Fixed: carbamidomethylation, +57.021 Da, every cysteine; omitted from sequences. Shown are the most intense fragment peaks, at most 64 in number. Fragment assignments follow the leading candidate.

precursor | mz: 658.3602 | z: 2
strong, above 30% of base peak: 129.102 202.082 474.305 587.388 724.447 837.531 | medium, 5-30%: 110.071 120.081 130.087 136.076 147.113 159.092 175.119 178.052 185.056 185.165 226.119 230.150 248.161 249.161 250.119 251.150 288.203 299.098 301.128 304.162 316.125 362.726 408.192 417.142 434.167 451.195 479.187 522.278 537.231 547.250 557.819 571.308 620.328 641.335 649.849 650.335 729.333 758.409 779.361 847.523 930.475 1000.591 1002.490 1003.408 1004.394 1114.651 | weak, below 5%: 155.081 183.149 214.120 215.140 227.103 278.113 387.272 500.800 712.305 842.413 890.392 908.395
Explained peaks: 175.119 = y1 +R; 288.203 = y2 +L; 387.272 = y3 +V; 474.305 = y4 +S; 587.388 = y5 +L; 724.447 = y6 +H; 362.726 = y6(2+); 837.531 = y7 +L; 1000.591 = y8 +Y; 500.800 = y8(2+); 557.819 = y9(2+) +N; 202.082 = b2 +SN; 316.125 = b3 +N; 479.187 = b4 +Y; 729.333 = b6 +LH; 842.413 = b7 +L; 571.308 = b10(2+) +SVL; 185.056 = b2-NH3; 299.098 = b3-NH3; 712.305 = b6-NH3; 451.195 = a4; 649.849 = p-NH3(2+); 250.119 = NY-CO internal; 251.150 = LH internal; 278.113 = NY internal; 110.071 = imm(H); 136.076 = imm(Y)
Peptide: SNNYLHLSVLR
Confidence: 99%
Other contenders: nothing close
Elemental formula: C58H94N18O17; Matched intensity: 65%; Bonds covered: 9 of 10; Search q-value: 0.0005; Protein match: Complement C3 (C3, P01024); Protein positions: 452-462; Taxon: Homo sapiens; Precursor neutral mass: 1314.706 Da; Order not shown by the fragments: S1-N2

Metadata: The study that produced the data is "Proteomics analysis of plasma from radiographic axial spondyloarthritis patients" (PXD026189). The material is from Homo sapiens. Sample conditions: material: depleted plasma; treatment: adalimumab; clinical group: axial spondyloarthritis, non-responder. The proteins had been digested by trypsin. Instrument: Q Exactive HF.